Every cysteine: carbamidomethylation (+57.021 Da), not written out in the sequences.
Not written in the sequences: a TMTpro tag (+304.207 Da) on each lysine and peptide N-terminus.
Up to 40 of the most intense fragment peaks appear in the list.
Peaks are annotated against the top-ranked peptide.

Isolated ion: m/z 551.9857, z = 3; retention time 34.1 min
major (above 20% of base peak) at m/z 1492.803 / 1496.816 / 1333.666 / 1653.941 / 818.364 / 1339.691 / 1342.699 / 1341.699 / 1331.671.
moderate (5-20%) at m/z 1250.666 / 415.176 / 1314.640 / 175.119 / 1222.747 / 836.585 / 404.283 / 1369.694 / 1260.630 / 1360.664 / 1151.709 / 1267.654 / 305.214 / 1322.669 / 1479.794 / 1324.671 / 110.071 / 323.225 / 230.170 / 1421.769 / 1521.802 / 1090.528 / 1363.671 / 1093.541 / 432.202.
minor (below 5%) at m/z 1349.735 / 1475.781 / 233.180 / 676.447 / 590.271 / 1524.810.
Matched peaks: y1 +R at 175.119, y3 +PC at 432.202, y5 +SA at 590.271, y7 +PM at 818.364, y8 +K at 1250.666, b1 +V at 404.283, b2 +K at 836.585, b5 +PMS at 1151.709, b6 +A at 1222.747, y3-NH3 at 415.176, p at 1653.941, cleaved tag at 305.214
Putative IDs:
  VKPMSAPCR - 0.99
PTMs: only the fixed ones
Molecular formula: C59[13C]14H126N16[15N]4O18S2
Calculated mass: 1652.9351 Da
Precursor mass error: +0.1 ppm
Matched intensity: 28%
Source protein: Microtubule-associated protein 4 (Map4, Q5M7W5)
Observed mass: 1652.935 Da
Order not fixed by the main ion series: P3-M4, P7-C8

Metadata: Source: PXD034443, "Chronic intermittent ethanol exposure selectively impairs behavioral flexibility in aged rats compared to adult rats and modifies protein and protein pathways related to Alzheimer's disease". The sample originates from Rattus norvegicus. The digest was prepared with trypsin. Instrument for these spectra: Q Exactive HF.